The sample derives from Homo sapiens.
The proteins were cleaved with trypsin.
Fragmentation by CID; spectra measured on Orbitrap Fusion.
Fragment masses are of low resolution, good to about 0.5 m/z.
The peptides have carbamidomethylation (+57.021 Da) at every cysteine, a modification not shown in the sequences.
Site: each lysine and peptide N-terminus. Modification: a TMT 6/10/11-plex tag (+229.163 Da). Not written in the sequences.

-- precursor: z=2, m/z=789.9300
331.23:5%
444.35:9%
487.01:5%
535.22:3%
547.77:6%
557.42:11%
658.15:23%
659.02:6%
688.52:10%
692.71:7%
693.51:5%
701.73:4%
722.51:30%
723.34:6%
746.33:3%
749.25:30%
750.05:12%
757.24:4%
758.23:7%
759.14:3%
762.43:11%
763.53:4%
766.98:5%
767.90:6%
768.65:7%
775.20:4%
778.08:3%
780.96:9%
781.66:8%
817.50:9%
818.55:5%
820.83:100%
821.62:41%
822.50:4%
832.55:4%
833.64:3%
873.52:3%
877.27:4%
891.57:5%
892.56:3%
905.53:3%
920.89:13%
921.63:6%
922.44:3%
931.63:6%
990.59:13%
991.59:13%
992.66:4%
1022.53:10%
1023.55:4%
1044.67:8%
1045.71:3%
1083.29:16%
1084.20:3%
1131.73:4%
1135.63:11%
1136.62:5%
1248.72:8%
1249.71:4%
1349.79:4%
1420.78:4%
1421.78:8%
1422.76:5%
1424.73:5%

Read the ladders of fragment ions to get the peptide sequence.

For the precursor at m/z 789.9300 in charge state 2+, the neutral mass is 1577.845 Da.

y series, read from the C-terminus, beginning at water plus a proton (19.018):
y(n) 535.22: +516.20 = a gap, not read here
y(n) 762.43: +227.21 = a gap that fits A + R, or L/I + N, or Q + V (order open)
y(n) 891.57: +129.14 = E
y(n) 1022.53: +130.96 = M
y(n) 1135.63: +113.10 = L/I
y(n) 1248.72: +113.09 = L/I
Subtracting the last y ion from MH+: 330.13 = T with the terminal +229.16

Starting from a proton (1.007), the b series reads from the N-terminus:
b1 331.23: +330.22 = T with the terminal +229.16
b2 444.35: +113.12 = L/I
b3 557.42: +113.07 = L/I
b4 688.52: +131.10 = M
b5 817.50: +128.98 = E
b6 931.63: +114.13 = N
b7 1044.67: +113.04 = L/I
b8 1131.73: +87.06 = S
Gap between the last b ion and the whole peptide (MH+, less water): 429.11 = a gap, not read here

What the steps support is TLLMENLS<429.11>; they leave the rest open. L stands for leucine or isoleucine, which have the same mass.

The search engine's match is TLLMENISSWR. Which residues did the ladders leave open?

429.11 = SWR (calculated 429.212)
Its calculated mass is 1577.844 Da, and the precursor gives 1577.845.

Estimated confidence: 99%
Ion assignments:
331.23: b1
444.35: b2
535.22: y4
557.42: b3
688.52: b4
762.43: y6
763.53: y6 isotope
780.96: prec-H2O(2+)
817.50: b5
818.55: b5 isotope
873.52: y7-H2O
891.57: y7
892.56: y7 isotope
931.63: b6
1022.53: y8
1023.55: y8 isotope
1044.67: b7
1045.71: b7 isotope
1131.73: b8
1135.63: y9
1136.62: y9 isotope
1248.72: y10
1249.71: y10 isotope